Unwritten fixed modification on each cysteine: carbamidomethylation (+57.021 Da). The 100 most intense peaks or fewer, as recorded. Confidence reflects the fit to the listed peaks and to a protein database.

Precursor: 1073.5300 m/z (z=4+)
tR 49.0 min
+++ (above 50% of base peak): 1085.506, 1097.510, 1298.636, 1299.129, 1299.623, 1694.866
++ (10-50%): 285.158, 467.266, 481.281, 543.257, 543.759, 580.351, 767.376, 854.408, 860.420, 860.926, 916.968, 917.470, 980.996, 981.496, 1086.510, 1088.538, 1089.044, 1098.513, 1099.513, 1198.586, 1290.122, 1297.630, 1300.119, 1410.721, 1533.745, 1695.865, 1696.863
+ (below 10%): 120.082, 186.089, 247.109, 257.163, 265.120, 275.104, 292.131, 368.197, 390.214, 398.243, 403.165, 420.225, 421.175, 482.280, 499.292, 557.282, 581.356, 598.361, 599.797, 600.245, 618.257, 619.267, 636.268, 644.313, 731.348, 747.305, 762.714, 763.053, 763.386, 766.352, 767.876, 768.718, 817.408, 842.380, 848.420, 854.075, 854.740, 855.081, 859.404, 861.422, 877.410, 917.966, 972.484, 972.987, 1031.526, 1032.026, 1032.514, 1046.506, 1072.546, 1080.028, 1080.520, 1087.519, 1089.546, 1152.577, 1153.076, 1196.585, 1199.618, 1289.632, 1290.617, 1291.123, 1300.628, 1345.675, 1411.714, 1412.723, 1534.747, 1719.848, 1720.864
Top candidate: LEMGGLAPTQTLEPTREYQNTQLSVSTFLPEQSSHGTSR
Match confidence: 0.90
Other candidates: -
Formula: C183H292N52O65S
Calculated monoisotopic mass: 4290.0863 Da
Precursor error: +1.1 ppm
Source protein: Glutamate receptor ionotropic, delta-1 (GRID1, Q9ULK0)
Order not shown by the fragments: L1-R16, E17-Y18, S24-V25, S26-T27, P30-E31, G36-R39
Peaks accounted for:
120.082,immonium F
292.131,internal YQ
403.165,internal EYQ-H2O
420.225,y4
421.175,internal EYQ
543.257,y10++
543.759,y10++ isotope
557.282,y5
599.797,y11++
644.313,y6
731.348,y7
767.376,y14++
767.876,y14++ isotope
842.380,y8-NH3
859.404,y8
860.420,y16++
860.926,y16++ isotope
861.422,y16++ 2nd isotope
916.968,y17++
917.470,y17++ isotope
917.966,y17++ 2nd isotope
980.996,y18++
981.496,y18++ isotope
1031.526,y19++
1032.026,y19++ isotope
1080.028,y20-NH3++
1080.520,y20-NH3++ isotope
1085.506,y10
1086.510,y10 isotope
1087.519,y10 2nd isotope
1088.538,y20++
1089.044,y20++ isotope
1089.546,y20++ 2nd isotope
1152.577,y21++
1153.076,y21++ isotope
1198.586,y11
1289.632,y23-H2O++
1298.636,y23++
1299.129,y23++ isotope
1299.623,y23++ 2nd isotope
1300.119,y23++ 3rd isotope
1345.675,y12
1533.745,y14
1534.747,y14 isotope
1719.848,y16
1720.864,y16 isotope

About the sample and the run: Species of origin: Homo sapiens. Fragmentation by HCD.